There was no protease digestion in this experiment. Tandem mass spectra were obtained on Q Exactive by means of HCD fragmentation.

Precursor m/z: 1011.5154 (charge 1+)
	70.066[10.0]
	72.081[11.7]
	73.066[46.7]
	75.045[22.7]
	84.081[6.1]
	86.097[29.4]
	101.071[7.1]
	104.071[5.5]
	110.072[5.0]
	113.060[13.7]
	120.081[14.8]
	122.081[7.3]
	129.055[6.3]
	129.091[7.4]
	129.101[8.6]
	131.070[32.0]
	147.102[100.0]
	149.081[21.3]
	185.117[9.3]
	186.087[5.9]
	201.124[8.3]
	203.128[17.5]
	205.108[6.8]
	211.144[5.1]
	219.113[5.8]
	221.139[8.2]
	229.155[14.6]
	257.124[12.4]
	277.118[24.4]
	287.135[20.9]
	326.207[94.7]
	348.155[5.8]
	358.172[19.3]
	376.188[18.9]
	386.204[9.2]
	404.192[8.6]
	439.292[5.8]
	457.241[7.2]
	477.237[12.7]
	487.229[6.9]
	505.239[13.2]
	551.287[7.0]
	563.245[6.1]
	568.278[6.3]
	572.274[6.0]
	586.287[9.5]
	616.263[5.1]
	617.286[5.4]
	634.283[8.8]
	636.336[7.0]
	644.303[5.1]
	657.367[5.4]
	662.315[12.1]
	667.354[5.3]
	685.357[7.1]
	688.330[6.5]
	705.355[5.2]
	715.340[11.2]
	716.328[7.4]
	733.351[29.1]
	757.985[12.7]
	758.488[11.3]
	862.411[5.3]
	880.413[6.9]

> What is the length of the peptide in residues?
9 residues long.

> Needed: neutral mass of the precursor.
Subtract 1.00728 from the m/z and multiply the result by 1: 1010.508 Da.

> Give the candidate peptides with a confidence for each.
1. FEVTGQAFL [very high]

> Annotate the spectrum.
- imm(V), 72.081
- imm(L/I), 86.097
- imm(Q), 101.071
- imm(F), 120.081
- int. GQA, 257.124
- b2, 277.118
- int. TGQ, 287.135
- int. TGQA, 358.172
- b3, 376.188
- int. VTGQ, 386.204
- int. GQAF, 404.192
- b4, 477.237
- y6, 636.336
- b6-H2O, 644.303
- b6, 662.315
- a7, 705.355
- b7-H2O, 715.340
- b7-NH3, 716.328
- b7, 733.351
- b8-H2O, 862.411
- b8, 880.413

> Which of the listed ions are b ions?
b2, b3, b4, b6, b7 and b8.

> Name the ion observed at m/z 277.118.
Ion b2 is the peak at m/z 277.118: the first 2 residues (FE), charge 1+.

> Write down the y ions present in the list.
y6.